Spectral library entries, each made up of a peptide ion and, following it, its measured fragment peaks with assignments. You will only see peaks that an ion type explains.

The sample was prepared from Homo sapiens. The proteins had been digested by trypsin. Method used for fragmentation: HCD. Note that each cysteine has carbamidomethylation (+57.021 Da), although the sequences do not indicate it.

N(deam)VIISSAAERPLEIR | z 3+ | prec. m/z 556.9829
158.093 [2] "y1-NH3"
175.119 [13] "y1"
185.166 [3] "VI-CO internal"
187.108 [58] "a2"
199.181 [17] "II-CO internal"
213.160 [2] "VI internal"
215.103 [30] "b2"
227.176 [7] "II internal"
271.177 [2] "y2-NH3"
288.203 [47] "y2"
300.191 [2] "a3"
328.187 [14] "b3"
392.247 [5] "y6++"
492.288 [2] "y8++"
492.789 [2] "y8++ isotope"
527.805 [6] "y9++"
571.321 [14] "y10++"
605.829 [2] "y11-H2O++"
606.325 [4] "y11-NH3++"
614.837 [98] "y11++"
627.384 [10] "y5"
662.369 [5] "y12-H2O++"
671.379 [100] "y12++"
718.917 [2] "y13-H2O++"
727.921 [90] "y13++"
728.422 [94] "y13++ isotope"
895.498 [3] "y7-NH3"
966.535 [3] "y8-NH3"
1037.567 [2] "y9-NH3"
Estimated confidence: firm

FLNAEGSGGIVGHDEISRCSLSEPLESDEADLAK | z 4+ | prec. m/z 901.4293
261.159 [66] "b2"
315.129 [19] "NAE internal"
331.233 [23] "y3"
375.203 [53] "b3"
446.239 [23] "b4"
517.298 [15] "y5"
594.294 [39] "y11++"
646.341 [29] "y6"
761.364 [18] "y7"
848.400 [57] "y8"
977.443 [56] "y9"
986.448 [22] "b28+++"
991.143 [16] "y28+++"
1010.150 [63] "y29+++"
1053.164 [46] "b30+++"
1076.839 [41] "y31+++"
1090.540 [16] "y10"
1091.524 [17] "b21-H2O++"
1114.853 [93] "y32+++"
1182.549 [21] "y21++"
1187.578 [100] "y11"
1200.056 [11] "b23-NH3++"
1208.562 [19] "b23++"
1209.072 [31] "b23++ isotope"
1251.083 [15] "y22++"
1279.594 [60] "y23++"
1316.618 [12] "y12"
1329.130 [30] "y24++"
1403.664 [24] "y13"
1405.653 [14] "y26-NH3++"
1442.678 [16] "y27++"
1514.725 [16] "y29++"
Estimated confidence: firm

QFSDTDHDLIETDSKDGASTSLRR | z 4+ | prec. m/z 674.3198
101.071 [26] "a1"
102.055 [14] "E immonium"
110.072 [33] "H immonium"
120.081 [27] "F immonium"
175.119 [24] "y1"
201.123 [12] "SL internal"
217.081 [10] "DT internal"
248.139 [18] "a2"
393.214 [14] "y11+++"
424.240 [43] "y8++"
464.675 [57] "b8-H2O++"
465.239 [13] "y13+++"
481.753 [19] "y9++"
521.217 [22] "b9-H2O++"
589.318 [44] "y11++"
646.832 [19] "y12++"
667.673 [14] "y18+++"
669.817 [34] "precursor-H2O++++"
670.065 [100] "precursor-NH3++++"
670.315 [88] "precursor-NH3++++ isotope"
676.252 [14] "b6-H2O"
697.355 [45] "y13++"
739.695 [9] "y20+++"
752.869 [16] "y14-H2O++"
753.368 [18] "y14-NH3++"
761.876 [64] "y14++"
807.050 [28] "y22+++"
818.418 [25] "y15++"
818.919 [29] "y15++ isotope"
874.961 [19] "y16++"
929.325 [15] "b8-NH3"
932.474 [15] "y17++"
1042.410 [28] "b9-NH3"
Estimated confidence: firm

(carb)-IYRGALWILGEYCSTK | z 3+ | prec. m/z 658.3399
136.076 [21] "Y immonium"
147.114 [7] "y1"
187.072 [3] "GE internal"
199.181 [29] "IL-CO internal"
227.176 [12] "IL internal"
258.143 [3] "b4-H2O++"
335.194 [4] "y3"
495.226 [13] "y4"
604.321 [6] "b5"
717.406 [57] "b6"
787.333 [16] "y6"
844.350 [100] "y7"
875.489 [18] "a7"
903.483 [93] "b7"
957.434 [56] "y8"
988.575 [23] "a8"
1016.569 [57] "b8"
1070.518 [6] "y9"
Estimated confidence: firm